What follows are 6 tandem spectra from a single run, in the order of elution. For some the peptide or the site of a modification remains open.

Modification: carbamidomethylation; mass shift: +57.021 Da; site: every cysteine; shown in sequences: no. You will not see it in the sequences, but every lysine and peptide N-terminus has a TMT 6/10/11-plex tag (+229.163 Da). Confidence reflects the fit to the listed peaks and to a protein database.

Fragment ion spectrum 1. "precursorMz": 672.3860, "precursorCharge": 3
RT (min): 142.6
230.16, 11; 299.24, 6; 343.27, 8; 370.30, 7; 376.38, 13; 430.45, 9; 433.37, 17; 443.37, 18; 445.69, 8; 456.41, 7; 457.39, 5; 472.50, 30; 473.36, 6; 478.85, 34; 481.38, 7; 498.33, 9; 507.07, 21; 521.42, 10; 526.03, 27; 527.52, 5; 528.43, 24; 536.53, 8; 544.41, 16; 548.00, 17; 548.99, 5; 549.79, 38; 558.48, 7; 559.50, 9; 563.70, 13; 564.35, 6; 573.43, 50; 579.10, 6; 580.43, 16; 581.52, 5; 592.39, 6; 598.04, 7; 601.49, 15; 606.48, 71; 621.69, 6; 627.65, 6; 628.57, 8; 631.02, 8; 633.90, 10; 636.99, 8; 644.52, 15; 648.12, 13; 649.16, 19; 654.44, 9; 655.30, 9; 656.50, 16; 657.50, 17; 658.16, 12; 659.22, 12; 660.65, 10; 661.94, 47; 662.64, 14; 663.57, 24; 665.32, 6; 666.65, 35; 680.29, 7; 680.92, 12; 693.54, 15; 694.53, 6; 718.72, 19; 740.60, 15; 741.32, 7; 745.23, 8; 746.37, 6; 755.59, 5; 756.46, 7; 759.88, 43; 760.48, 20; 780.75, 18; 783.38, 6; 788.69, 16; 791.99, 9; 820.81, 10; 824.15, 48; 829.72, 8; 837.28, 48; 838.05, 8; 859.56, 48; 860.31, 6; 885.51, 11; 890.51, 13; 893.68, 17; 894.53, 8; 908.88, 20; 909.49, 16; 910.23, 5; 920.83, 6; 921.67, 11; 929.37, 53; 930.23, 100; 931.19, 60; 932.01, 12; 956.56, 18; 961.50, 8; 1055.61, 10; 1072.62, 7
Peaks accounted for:
376.38: y1 +K
433.37: y2 +G
580.43: y3 +F
693.54: y4 +I
636.99: y9++
680.29: y10++ +S
780.75: y12++ +AE
837.28: y13++ +L
343.27: b1 +L
456.41: b2 +L
527.52: b3 +A
656.50: b4 +E
472.50: b7++ +SVT
661.94: b10++ +EVE(na)
718.72: b11++ +I
791.99: b12++ +F
820.81: b13++ +G
666.65: precursor-H2O+++
581.52: y3 iso1
694.53: y4 iso1
Leading candidate: LLAESVTEVEIFGK, carrying a sodium ion in place of a proton (+21.982 Da) at an undetermined site (90%)

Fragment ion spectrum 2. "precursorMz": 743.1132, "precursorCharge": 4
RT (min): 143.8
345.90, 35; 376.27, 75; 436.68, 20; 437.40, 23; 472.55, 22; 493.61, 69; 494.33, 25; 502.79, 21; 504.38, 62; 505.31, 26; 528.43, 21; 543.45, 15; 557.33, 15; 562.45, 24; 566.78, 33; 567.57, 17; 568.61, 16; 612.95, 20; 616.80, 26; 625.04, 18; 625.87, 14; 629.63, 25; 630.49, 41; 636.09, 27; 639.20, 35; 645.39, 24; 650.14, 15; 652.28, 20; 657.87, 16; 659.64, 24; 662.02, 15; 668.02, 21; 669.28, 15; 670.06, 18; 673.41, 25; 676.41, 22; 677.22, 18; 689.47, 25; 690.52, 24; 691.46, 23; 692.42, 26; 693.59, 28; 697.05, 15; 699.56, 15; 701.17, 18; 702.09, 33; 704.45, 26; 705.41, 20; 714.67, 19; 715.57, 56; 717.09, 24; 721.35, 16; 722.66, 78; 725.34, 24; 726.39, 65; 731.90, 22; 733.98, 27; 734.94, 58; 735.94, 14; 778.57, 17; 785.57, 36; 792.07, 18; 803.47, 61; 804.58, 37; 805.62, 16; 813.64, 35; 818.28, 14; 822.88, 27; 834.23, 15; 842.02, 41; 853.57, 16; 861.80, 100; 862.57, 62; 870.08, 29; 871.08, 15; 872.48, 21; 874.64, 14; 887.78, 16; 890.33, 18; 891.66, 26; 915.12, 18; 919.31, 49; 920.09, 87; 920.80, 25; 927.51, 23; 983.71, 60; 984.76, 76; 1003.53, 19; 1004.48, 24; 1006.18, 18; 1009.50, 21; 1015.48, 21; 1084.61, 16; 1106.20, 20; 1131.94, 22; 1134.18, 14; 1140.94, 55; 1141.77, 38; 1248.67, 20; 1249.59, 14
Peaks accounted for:
376.27: y1 +K
504.38: y2 +Q
345.90: y3++ +W
1004.48: y6 +WGA
861.80: y12++
919.31: y13++ +D
983.71: y14++ +E
704.45: b4
803.47: b5 +V
1003.53: b7 +SI
872.48: b6-H2O
505.31: y2 iso1
804.58: b5 iso1
Leading candidate: DYPVVSIEDPFDQDDWGAWQK via the M+1 peak (55%); or DYPVVSIEDPFDQ(deam)DDWGAWQK (25%); or another sequence or form (20%)

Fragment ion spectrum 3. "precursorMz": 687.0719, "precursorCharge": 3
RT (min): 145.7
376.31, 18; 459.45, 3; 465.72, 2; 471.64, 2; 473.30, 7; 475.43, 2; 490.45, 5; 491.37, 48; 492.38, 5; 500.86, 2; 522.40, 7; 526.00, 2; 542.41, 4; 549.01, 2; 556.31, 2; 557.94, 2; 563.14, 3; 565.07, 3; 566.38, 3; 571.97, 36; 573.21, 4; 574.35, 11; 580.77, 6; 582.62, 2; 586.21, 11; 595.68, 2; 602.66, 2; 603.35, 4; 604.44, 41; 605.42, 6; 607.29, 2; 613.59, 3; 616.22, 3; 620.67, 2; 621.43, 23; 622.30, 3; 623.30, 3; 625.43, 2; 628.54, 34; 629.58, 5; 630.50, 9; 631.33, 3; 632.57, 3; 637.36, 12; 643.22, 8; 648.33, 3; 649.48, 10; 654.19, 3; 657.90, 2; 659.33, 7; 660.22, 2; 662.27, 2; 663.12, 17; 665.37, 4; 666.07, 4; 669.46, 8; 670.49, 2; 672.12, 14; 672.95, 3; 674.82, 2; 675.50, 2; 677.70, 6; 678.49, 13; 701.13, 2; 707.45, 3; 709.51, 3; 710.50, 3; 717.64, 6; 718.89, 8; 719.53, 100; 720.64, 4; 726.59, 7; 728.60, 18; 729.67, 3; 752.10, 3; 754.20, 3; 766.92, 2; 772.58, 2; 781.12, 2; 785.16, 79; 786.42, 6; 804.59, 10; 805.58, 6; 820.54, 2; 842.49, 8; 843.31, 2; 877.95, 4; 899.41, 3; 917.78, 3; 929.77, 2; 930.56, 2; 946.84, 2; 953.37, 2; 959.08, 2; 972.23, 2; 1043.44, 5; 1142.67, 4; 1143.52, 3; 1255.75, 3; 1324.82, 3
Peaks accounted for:
376.31: y1 +K
491.37: y2 +D
604.44: y3 +L
804.59: y5 +SL
643.22: y10++
659.33: b4
1142.67: b9
571.97: b9++
1255.75: b10 +L
628.54: b10++
672.12: b11++ +S
728.60: b12++ +L
785.16: b13++ +L
842.49: b14++ +D
473.30: y2-H2O
663.12: b11-H2O++
719.53: b12-H2O++
492.38: y2 iso1
605.42: y3 iso1
660.22: b4 iso1
1143.52: b9 iso1
Leading candidate: SDQVN(deam)GVLVLSLLDK (98%)

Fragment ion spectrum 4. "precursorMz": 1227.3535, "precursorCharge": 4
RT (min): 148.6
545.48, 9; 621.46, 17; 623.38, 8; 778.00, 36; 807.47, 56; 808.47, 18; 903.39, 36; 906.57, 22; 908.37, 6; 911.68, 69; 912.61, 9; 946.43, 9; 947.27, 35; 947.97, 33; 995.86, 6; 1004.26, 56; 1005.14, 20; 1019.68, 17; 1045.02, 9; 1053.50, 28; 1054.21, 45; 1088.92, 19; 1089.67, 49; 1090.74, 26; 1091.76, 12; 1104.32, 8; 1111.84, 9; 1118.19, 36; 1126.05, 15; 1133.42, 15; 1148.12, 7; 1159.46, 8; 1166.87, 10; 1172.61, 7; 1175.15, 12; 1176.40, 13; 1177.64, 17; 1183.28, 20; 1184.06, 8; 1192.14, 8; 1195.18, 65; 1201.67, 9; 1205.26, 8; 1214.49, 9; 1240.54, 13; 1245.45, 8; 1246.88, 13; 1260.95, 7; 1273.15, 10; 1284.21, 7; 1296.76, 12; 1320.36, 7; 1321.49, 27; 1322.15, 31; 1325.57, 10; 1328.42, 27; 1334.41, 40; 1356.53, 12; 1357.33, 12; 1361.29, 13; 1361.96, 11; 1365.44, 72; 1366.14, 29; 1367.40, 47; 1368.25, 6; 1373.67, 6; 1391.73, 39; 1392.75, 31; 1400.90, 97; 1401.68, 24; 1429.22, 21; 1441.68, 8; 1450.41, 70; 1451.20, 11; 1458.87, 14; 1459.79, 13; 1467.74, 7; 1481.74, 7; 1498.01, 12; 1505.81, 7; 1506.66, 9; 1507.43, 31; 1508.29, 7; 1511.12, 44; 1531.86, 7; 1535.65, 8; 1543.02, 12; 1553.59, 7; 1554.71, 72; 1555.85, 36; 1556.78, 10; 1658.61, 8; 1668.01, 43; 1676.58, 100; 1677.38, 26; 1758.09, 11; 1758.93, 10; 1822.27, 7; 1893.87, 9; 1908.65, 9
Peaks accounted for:
621.46: y3 +NMK
807.47: y4 +W
906.57: y5 +V
1019.68: y6 +L
1246.88: y9 +GVA
1361.96: y10 +D
1458.87: y11 +P
911.68: y14++ +PHE
947.27: y15++ +A
1126.05: y18++ +NED
1183.28: y19++ +N
1240.54: y20++ +N
1321.49: y21++ +Y
1365.44: y22++ +S
1400.90: y23++ +A
1450.41: y24++ +V
1506.66: y25++ +L
1676.58: y28++ +PEL
1118.19: y28+++
1758.09: y29++ +Y
1273.15: y32+++ +SSQ
903.39: b6
1089.67: b7 +W
1391.73: b10 +SSQ
1554.71: b11 +Y
1893.87: b14 +PEL
1214.49: b19++
1328.42: b21++ +NN
1507.43: b24++ +NED
1543.02: b25++ +A
1908.65: b32++
1205.26: b19-H2O++
808.47: y4 iso1
1392.75: b10 iso1
1459.79: y11 iso1
1555.85: b11 iso1
Leading candidate: VVSCLDWSSQYPELLVASYNNNEDAPHEPDGVALVWNMK via the M+1 peak (90%)

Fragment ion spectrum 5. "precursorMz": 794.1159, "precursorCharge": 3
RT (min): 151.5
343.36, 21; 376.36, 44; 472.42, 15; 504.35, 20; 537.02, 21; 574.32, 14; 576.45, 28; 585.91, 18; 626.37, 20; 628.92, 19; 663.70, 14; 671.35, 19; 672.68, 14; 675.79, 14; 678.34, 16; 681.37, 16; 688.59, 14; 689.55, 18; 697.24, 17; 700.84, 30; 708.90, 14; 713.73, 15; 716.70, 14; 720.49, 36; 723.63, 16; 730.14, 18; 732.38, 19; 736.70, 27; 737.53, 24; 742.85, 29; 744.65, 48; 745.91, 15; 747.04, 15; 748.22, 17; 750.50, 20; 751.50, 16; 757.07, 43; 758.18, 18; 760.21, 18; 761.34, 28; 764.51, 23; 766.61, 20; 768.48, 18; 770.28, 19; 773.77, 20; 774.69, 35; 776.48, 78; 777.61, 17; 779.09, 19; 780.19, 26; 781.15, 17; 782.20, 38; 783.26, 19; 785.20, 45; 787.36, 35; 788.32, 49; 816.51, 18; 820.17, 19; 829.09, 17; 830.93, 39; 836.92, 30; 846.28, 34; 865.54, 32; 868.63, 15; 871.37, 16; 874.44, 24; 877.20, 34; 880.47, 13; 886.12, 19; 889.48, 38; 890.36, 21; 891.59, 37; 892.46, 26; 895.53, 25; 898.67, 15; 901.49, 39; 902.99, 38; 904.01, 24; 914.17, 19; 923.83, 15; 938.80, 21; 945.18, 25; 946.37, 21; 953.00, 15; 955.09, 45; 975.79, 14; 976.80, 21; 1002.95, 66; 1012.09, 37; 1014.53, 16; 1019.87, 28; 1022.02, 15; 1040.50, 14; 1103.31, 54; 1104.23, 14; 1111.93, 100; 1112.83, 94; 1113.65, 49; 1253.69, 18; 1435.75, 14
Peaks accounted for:
376.36: y1 +K
576.45: y3 +AE
689.55: y4 +L
1253.69: y10
898.67: y15++
955.09: y16++ +L
1019.87: y17++ +E
343.36: b1 +L
472.42: b2 +E
787.36: b5 +LSD
901.49: b6 +N
1014.53: b7 +I
846.28: b14++
902.99: b15++ +L
938.80: b16++ +A
1002.95: b17++ +E
Leading candidate: LELSDNIISGGLEVLAEK with a sodium ion in place of a proton (+21.982 Da); the site is not settled (90%)

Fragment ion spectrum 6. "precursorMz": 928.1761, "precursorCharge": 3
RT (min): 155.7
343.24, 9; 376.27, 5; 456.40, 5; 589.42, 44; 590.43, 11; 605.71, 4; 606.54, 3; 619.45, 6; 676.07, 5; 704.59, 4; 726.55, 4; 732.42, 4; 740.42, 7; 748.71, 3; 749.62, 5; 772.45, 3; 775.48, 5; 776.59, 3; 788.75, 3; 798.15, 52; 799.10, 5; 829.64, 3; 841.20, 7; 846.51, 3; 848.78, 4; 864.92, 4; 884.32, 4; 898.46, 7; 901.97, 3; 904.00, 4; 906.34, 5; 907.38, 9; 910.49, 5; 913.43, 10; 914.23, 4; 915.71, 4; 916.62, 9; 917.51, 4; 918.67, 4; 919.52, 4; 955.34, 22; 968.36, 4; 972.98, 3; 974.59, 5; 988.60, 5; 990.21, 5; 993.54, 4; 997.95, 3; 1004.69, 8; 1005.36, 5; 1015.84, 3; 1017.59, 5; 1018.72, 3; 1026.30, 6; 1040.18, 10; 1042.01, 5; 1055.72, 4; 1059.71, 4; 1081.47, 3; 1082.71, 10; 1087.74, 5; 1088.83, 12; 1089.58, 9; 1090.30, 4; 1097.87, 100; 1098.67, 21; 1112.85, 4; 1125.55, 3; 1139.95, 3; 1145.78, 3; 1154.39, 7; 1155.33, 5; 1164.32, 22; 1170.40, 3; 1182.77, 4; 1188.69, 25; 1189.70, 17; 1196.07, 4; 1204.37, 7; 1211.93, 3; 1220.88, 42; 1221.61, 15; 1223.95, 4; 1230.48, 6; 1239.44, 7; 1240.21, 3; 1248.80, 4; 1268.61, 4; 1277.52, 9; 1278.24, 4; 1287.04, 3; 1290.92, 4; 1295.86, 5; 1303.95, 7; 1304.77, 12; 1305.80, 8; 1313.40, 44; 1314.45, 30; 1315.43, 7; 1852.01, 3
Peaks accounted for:
589.42: y5
775.48: y7 +AD
988.60: y9 +NV
1188.69: y11 +SL
1082.71: y19++
1164.32: y20++ +Y
1220.88: y21++ +I
343.24: b1 +I
456.40: b2 +I
619.45: b3 +Y
732.42: b4 +L
846.51: b5 +N
974.59: b6 +Q
1087.74: b7 +L
798.15: b11++
955.34: b14++ +SLN
1004.69: b15++ +V
1040.18: b16++ +A
1097.87: b17++ +D
1304.77: b21++
1182.77: b8-H2O
1088.83: b17-H2O++
590.43: y5 iso1
1189.70: y11 iso1
Leading candidate: IIYLNQLLQEDSLNVADLTSLR and a sodium ion in place of a proton (+21.982 Da), position not fixed by the fragments (90%)

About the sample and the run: The sample was prepared from Homo sapiens. The digest was prepared with trypsin. Acquisition details: instrument Orbitrap Fusion Lumos, fragmentation CID. Fragment m/z values are accurate only to about 0.5.